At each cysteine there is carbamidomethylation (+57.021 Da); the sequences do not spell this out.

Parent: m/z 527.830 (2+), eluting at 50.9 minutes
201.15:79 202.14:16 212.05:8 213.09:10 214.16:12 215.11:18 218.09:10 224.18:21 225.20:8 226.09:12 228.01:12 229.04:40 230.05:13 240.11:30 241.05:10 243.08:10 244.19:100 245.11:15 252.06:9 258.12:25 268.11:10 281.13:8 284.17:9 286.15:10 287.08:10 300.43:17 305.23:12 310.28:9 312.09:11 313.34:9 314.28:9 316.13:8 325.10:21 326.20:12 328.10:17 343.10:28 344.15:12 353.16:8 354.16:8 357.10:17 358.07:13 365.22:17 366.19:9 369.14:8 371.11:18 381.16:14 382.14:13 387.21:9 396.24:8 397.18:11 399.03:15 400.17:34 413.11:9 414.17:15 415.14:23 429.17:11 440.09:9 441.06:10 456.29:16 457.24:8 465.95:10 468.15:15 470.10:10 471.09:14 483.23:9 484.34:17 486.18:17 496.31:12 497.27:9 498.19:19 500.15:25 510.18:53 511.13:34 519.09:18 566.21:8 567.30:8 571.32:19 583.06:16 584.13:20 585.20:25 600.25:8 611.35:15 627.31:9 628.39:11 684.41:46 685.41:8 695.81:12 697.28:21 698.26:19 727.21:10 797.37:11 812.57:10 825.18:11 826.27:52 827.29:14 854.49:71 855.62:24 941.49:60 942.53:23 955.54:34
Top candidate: LSGLLDVIPK (0.99)
Modified residues: none | Calculated monoisotopic mass: 1053.6434 Da | Intensity explained: 31% | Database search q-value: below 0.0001 | Organism: Bacillus subtilis | Residues whose order the peaks leave open: V7-I8, P9-K10
Fragment ions: b2 (201.15); y2-18 (226.09); b3-18 (240.11); y2 (244.19); b3 (258.12); b4-18 (353.16); b4 (371.11); y4 (456.29); b5 (484.34); y5 (571.32); y6 (684.41); y6+i (685.41); y8 (854.49); y8+i (855.62); y9 (941.49); y9+i (942.53)

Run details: The sample was taken from Bacillus subtilis subsp. subtilis NCIB 3610 = ATCC 6051 = DSM 10. Experimental condition: strain: NCIB 3610; material: pellicle biofilm cells; time: 28 h. Peptides were generated by digestion with trypsin. Fragmentation technique: HCD. Fragments were measured at unit resolution, so match them within 0.5 m/z.